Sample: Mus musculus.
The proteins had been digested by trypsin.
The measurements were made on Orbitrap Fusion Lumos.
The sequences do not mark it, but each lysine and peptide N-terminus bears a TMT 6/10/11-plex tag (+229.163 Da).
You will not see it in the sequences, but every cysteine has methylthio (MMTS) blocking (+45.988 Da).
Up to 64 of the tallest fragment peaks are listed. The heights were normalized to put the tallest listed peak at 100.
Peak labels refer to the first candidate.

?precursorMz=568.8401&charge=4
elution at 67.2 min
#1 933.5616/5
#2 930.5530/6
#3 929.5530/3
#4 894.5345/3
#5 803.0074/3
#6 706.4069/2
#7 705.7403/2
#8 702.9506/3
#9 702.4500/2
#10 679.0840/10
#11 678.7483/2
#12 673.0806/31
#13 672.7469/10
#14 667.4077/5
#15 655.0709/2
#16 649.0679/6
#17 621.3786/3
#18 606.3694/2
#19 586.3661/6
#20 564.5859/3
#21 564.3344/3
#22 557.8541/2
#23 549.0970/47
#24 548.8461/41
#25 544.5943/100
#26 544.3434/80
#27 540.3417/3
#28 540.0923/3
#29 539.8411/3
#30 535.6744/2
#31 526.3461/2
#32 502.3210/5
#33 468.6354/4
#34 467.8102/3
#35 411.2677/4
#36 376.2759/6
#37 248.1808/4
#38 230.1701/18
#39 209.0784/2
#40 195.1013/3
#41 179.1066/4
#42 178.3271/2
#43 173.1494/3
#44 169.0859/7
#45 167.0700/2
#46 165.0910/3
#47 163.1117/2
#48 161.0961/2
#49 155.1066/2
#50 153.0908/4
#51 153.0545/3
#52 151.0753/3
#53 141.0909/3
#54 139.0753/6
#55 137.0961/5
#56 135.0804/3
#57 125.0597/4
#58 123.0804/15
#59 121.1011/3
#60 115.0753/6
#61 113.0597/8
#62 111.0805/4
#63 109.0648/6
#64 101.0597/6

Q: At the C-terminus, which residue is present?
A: K, lysine.

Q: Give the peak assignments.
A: 376.2759 (y1 +K), 557.8541 (y5^2), 586.3661 (y6^2 +G), 411.2677 (b3^2 +SFK), 467.8102 (b4^2 +L), 548.8461 (y5-H2O^2), 502.3210 (b5-H3PO4^2), 544.3434 (p-H3PO4^4), 564.3344 (p-H2O^4), 564.5859 (p-NH3^4), 230.1701 (cleaved tag), 544.5943 (p-H3PO4^4 iso1)

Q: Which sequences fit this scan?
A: SFKLS(+79.97)GFSFKK
Confidence in the match: probable

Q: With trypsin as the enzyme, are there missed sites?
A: Yes: after K3 and K10 (2 in all).

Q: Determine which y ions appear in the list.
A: y1, y5 and y6.

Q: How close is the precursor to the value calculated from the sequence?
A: Against the calculated m/z of 568.8374, the error is +4.8 ppm.

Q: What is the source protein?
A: Myristoylated alanine-rich C-kinase substrate (Marcks, P26645), residues 156 to 166.